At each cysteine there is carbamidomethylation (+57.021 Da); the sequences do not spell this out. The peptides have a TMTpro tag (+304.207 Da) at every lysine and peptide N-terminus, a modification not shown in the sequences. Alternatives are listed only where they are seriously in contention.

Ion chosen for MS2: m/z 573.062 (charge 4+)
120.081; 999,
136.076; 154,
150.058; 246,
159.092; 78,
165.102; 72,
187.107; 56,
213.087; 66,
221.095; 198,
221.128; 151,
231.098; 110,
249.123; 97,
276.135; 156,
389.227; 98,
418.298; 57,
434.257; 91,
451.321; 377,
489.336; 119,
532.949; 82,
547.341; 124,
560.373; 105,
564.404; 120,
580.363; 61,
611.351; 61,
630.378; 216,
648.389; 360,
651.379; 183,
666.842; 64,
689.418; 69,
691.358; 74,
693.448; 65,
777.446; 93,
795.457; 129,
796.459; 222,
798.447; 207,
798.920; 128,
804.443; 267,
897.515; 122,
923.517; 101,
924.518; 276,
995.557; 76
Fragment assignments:
451.32 → y1
564.40 → y2
693.45 → y3
434.26 → b1
547.34 → b2
666.84 → b9++
136.08 → imm Y
Peptide call: ELGEHGLYEYTELK
P(correct): 0.90
Mods: only the fixed ones | Elemental formula: C92[13C]14H163N19[15N]4O32 | Calculated mass: 2288.2186 Da | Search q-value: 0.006 | Observed mass: 2288.219 Da

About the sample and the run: Taxon: Mus musculus. Sample details: extract: streptavidin-enriched biotinylated proteins; fraction: fraction 5. Digestion: trypsin. Method used for fragmentation: HCD.